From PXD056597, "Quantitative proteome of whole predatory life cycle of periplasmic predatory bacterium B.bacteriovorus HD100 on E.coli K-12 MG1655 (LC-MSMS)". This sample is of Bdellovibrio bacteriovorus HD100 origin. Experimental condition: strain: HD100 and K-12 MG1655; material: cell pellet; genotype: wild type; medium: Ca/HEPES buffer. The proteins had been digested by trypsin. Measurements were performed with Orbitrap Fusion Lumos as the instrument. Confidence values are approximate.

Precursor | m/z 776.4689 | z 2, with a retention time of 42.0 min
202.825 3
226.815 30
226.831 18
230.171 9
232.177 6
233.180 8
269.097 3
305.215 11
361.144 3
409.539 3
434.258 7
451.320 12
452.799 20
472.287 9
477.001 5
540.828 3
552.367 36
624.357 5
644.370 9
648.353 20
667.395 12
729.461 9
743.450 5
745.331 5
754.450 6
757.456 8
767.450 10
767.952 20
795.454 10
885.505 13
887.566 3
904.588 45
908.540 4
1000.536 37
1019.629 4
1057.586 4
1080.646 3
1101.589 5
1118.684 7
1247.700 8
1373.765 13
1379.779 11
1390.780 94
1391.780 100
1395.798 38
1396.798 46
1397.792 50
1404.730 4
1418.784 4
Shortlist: {"(tmtpro)-EVDK(tmtpro)PTVR": "strong, 95%"}
Modified residues: a TMTpro tag on the N-terminus and a TMTpro tag on K4; Formula: C56[13C]14H120N14[15N]4O20; Monoisotopic mass: 1550.9277 Da; Intensity explained: 19%; Backbone bonds with an ion: 4 of 7; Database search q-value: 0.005; From protein: Uncharacterized protein (Bd2726, Q6MJP4); Residues: 421-428; Measured neutral mass: 1550.923 Da
Annotated peaks:
472.29  y4
904.59  y5
452.80  y5^2
1019.63  y6
1118.68  y7
434.26  b1
648.35  b3
1080.65  b4
540.83  b4^2
887.57  y5-NH3
767.95  p-NH3^2
305.22  whole tag